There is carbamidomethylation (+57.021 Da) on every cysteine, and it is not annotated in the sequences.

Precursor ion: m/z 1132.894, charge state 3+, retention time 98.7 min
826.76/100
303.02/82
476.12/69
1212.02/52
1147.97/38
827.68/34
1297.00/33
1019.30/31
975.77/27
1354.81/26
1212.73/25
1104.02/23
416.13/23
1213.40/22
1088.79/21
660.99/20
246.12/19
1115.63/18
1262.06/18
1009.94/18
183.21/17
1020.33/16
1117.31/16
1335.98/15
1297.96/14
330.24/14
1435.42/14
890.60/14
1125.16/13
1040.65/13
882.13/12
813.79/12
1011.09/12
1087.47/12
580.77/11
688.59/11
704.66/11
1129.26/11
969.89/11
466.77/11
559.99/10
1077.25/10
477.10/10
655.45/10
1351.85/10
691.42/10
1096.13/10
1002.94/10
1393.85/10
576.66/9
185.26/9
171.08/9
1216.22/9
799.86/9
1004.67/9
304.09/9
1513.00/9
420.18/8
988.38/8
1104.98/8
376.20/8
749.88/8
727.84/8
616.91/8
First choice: no confident match
Precursor neutral mass: 3395.660 Da

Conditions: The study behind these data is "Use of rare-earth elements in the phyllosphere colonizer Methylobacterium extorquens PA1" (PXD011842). Organism: Methylorubrum extorquens PA1. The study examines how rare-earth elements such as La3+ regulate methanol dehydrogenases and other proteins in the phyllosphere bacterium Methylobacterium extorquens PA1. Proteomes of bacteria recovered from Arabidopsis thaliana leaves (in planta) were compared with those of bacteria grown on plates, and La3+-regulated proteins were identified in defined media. Sample conditions: strain: PA1; material: bacterial cells. Cleaved with trypsin. Note that the data were acquired on Orbitrap Fusion with HCD fragmentation. Fragment m/z values are accurate only to about 0.5.